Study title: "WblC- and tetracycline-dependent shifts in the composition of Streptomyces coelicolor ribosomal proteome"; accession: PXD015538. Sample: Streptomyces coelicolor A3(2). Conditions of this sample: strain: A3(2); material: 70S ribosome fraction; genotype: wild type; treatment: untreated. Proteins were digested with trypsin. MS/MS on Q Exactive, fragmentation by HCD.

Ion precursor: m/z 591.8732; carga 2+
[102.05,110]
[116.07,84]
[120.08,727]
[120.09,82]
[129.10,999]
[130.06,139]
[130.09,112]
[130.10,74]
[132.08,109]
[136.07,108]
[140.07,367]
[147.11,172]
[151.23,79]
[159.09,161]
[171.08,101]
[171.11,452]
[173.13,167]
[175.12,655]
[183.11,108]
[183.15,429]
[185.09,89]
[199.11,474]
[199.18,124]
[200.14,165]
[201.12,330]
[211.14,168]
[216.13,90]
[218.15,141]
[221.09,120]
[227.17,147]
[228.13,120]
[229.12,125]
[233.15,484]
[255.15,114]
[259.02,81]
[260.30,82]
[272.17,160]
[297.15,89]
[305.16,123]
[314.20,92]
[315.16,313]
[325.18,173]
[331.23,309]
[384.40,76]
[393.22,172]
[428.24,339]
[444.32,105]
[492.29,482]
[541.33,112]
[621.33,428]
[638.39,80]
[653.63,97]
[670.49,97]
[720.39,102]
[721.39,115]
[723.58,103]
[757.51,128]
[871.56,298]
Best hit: TPLNSLLILAK
Confidence in the match: 0.99
Modifications: none; Monoisotopic mass: 1181.7384 Da; Explained intensity: 36%; Backbone bonds with an ion: 8 of 10; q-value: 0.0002; Source protein: Circadian input-output histidine kinase CikA (SCO5748, O86808); Observed mass: 1181.732 Da; Residues whose order the peaks leave open: T1-P2
Ions assigned:
129.10  y_1-H2O
130.09  y_1-NH3
147.11  y_1
171.11  a_2
199.11  b_2
200.14  y_2-H2O
201.12  y_2-NH3
218.15  y_2
314.20  y_3-NH3
315.16  LNS internal
325.18  PLN internal
331.23  y_3
444.32  y_4
670.49  y_6
757.51  y_7
871.56  y_8